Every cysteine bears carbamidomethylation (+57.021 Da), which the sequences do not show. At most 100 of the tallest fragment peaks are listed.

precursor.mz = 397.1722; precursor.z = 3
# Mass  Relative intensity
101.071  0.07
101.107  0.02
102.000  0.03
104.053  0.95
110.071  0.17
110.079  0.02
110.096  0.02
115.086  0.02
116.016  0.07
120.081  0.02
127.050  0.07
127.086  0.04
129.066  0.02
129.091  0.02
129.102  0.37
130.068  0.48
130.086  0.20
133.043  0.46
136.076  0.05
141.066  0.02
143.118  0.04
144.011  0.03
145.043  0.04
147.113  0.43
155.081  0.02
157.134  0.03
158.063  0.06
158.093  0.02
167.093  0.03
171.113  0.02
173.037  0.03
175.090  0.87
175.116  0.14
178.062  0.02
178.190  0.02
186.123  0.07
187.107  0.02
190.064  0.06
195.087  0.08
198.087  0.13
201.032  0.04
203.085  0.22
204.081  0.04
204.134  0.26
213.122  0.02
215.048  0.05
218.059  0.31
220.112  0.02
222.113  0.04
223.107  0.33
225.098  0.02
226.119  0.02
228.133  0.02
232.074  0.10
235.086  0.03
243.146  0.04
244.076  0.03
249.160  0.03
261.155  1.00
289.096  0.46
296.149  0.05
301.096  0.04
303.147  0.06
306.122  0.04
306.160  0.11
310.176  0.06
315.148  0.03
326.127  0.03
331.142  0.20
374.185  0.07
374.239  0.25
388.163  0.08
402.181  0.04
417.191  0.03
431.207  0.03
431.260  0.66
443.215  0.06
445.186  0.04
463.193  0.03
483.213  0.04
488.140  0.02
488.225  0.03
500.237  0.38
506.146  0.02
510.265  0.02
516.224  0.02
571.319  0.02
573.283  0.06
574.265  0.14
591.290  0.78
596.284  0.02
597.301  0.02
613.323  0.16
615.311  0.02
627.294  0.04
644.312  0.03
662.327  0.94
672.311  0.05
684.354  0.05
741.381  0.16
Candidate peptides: {"CGACGAIGHMR": "near certain, 99%"}
Bonds covered: 9 of 10
Order taken from the database: C1-G2
Matched peaks:
| m/z | ion |
|---|---|
| 104.053 | M immonium |
| 289.096 | b3 |
| 133.043 | a1 |
| 500.237 | y4 |
| 218.059 | b2 |
| 110.071 | H immonium |
| 741.381 | y7 |
| 613.323 | y5 |
| 175.116 | y1 |
| 306.160 | y2 |
| 190.064 | a2 |
| 443.215 | y3 |
| 684.354 | y6 |
| 222.113 | y3 2+ |
| 483.213 | y4-NH3 |
| 402.181 | CGAI internal |
| 326.127 | GHM internal |
| 506.146 | b5 |
| 158.093 | y1-NH3 |
| 488.140 | b5-H2O |

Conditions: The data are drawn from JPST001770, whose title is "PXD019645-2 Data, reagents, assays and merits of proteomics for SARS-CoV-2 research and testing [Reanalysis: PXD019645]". The proteins were cleaved with trypsin. Spectra were acquired on Orbitrap Fusion Lumos.